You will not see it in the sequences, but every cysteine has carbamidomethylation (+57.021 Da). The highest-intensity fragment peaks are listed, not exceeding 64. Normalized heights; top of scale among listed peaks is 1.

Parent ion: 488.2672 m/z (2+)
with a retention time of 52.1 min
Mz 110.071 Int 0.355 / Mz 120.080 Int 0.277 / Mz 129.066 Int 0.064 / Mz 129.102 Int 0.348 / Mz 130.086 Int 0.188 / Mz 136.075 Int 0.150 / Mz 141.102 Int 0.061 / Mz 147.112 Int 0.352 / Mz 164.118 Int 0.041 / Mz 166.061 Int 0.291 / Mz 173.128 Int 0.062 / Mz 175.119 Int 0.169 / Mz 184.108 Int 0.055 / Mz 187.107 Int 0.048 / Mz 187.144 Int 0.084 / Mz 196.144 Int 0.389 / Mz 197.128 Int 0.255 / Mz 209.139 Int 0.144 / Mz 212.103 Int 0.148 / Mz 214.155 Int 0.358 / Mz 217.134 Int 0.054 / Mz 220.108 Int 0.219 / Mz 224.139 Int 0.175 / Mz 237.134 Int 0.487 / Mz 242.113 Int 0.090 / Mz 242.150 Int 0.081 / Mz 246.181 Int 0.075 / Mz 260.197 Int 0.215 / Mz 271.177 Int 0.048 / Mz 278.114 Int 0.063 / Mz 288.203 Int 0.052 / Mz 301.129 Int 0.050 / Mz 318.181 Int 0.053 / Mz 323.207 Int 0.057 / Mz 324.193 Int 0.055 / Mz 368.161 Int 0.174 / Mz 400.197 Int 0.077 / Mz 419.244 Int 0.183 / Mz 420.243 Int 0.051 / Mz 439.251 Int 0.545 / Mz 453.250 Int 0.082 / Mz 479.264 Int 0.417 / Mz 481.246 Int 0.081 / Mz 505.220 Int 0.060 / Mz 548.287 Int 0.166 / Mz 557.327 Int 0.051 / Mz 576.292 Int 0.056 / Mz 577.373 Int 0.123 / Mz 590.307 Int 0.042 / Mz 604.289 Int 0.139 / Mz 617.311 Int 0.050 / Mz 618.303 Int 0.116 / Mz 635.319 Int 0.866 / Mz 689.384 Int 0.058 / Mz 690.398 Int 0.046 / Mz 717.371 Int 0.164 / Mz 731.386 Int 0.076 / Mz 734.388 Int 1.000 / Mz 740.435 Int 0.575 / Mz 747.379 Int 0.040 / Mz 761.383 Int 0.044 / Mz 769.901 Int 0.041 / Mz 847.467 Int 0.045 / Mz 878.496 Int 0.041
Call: QIVSEMLR [very high, 99%]
Mods: none; Matched intensity: 34%; Bonds covered: 7 of 7; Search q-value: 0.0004; Protein match: AP-2 complex subunit alpha-1 (AP2A1, O95782); Location: 404-411; Measured neutral mass: 974.520 Da; Order not fixed by the main ion series: none
Peak labels: 734.388 -> y6, 635.319 -> y5, 479.264 -> prec-H2O^2, 214.155 -> a2, 419.244 -> y3, 224.139 -> b2-H2O, 175.119 -> y1, 548.287 -> y4, 242.150 -> b2, 323.207 -> b3-H2O, 324.193 -> b3-NH3, 288.203 -> y2, 617.311 -> y5-H2O, 271.177 -> y2-NH3, 847.467 -> y7
Likely co-fragmented peptide: VHYGFILK, 2+, precursor 488.78. Ions: 147.112 -> y1, 237.134 -> b2, 260.197 -> y2, 400.197 -> b3, 577.373 -> y5, 604.289 -> b5, 717.371 -> b6, 740.435 -> y6

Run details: The sample was taken from Homo sapiens. Sample conditions: material: retinal pigment epithelium, organelle-enriched fraction; clinical group: early AMD (Minnesota Grading System stage 2). The peptides result from digestion with trypsin. Tandem mass spectra were obtained on Orbitrap Fusion Lumos.